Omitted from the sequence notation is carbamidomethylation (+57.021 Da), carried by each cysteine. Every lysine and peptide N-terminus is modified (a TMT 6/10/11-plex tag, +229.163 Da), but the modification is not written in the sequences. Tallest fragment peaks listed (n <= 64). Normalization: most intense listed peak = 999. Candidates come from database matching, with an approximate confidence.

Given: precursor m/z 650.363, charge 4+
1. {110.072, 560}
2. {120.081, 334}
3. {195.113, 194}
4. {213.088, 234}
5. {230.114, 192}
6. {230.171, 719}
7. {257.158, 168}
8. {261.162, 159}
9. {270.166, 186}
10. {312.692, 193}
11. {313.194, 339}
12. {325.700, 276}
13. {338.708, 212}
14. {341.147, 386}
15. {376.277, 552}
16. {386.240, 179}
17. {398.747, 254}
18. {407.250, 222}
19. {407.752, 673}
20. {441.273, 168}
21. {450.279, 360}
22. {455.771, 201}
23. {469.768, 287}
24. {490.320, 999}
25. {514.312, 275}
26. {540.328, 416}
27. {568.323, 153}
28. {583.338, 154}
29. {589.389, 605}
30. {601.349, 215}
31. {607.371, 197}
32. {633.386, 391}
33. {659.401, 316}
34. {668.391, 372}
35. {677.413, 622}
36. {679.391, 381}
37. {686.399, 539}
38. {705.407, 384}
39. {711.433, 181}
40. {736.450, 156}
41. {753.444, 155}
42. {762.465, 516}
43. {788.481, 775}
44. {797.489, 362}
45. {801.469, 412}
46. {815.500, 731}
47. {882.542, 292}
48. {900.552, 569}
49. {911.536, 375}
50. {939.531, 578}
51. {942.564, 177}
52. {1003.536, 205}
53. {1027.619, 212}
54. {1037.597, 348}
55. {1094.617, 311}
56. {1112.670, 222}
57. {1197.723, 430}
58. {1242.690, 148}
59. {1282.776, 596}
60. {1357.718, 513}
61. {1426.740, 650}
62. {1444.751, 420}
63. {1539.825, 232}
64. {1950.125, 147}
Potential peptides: {"NLSLSGHVGFDSLPDQLVNK": "good, 90%"}
PTMs: only the fixed ones; Theoretical neutral mass: 2597.4219 Da; Backbone bonds with an ion: 7 of 19; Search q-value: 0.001; Protein: Septin-11 (SEPTIN11, Q9NVA2); Position in protein: 15-34
Labelled peaks: {"376.277": "y1", "490.320": "y2", "589.389": "y3", "801.469": "b6", "469.768": "b7(2+)", "1037.597": "b8", "1094.617": "b9", "341.147": "internal-PDQ", "110.072": "imm H", "120.081": "imm F", "230.171": "intact tag"}

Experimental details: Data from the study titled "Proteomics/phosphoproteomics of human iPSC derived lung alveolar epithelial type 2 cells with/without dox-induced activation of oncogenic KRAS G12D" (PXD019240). Sample from Homo sapiens. Conditions of this sample: strain: iPSC line with NKX2-1 GFP and SFTPC tdTomato reporters; material: iPSC-derived alveolar epithelial type 2 cells; genotype: doxycycline-inducible KRAS G12D in AAVS1; extract: whole proteome; tmt mix: doxycycline vs vehicle. Protease for the digest: trypsin. MS instrument: Q Exactive HF-X. Fragment m/z values are singly charged equivalents where a charge could be assigned, and as recorded otherwise.